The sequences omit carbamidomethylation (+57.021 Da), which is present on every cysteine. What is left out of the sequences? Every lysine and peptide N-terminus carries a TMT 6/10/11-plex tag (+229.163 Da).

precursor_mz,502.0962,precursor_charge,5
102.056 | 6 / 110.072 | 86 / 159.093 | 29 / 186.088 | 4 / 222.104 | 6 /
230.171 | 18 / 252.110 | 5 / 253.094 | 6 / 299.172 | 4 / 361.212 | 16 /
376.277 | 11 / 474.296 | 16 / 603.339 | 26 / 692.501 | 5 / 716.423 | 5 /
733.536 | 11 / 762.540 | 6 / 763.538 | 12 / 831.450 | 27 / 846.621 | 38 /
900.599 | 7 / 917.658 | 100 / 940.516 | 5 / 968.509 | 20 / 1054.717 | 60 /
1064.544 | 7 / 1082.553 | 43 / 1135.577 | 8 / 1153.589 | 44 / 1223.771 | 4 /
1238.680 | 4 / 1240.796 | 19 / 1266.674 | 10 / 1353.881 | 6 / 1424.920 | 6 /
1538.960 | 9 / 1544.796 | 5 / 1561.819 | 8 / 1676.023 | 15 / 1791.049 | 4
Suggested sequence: MIELDHNALWHALKK (99%)
Modifications: only the fixed ones | Calculated monoisotopic mass: 2505.4499 Da | Precursor error: -2.1 ppm | Explained intensity: 93% | Bonds covered: 14 of 14 | Protein: Large ribosomal subunit protein bL25 (rplY, Q0KEP9) | Protein positions: 38-52 | Taxon: Cupriavidus necator | Neutral mass: 2505.445 Da | Residues whose order the peaks leave open: none
Peak assignments:
376.277: y1
733.536: y2
846.621: y3
917.658: y4
1054.717: y5
1240.796: y6
1353.881: y7
1424.920: y8
1538.960: y9
1676.023: y10
1791.049: y11
361.212: b1
474.296: b2
603.339: b3
716.423: b4
831.450: b5
968.509: b6
1082.553: b7
1153.589: b8
1266.674: b9
1223.771: y6-NH3
1064.544: b7-H2O
1135.577: b8-H2O
940.516: a6
1238.680: a9
186.088: int NA
252.110: int HN
253.094: int DH
299.172: int NAL
102.056: Imm-E
110.072: Imm-H
159.093: Imm-W
230.171: cleaved tag

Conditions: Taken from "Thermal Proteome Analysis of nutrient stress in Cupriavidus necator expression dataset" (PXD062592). Biological source: Cupriavidus necator H16. The sample: strain: H16; material: cells. Cleaved with trypsin. Data were collected on Q Exactive. Fragments with a clear isotope pattern were recalculated as singly charged ions.